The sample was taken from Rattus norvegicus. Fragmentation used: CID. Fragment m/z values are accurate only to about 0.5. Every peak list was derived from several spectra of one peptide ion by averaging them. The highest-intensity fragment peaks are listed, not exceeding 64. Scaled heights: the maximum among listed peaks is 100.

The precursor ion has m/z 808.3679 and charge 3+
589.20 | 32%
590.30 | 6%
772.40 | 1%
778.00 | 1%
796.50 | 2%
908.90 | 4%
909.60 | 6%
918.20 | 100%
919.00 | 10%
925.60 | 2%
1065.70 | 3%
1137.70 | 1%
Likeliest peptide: ETSLHSPSNTSASHGQGGVPPTSGM (confidence 60%)
Fragment ions:
y6	589.20
b19^2	918.20
b22^2	1065.70
b19-H2O^2	908.90
y6 M+1	590.30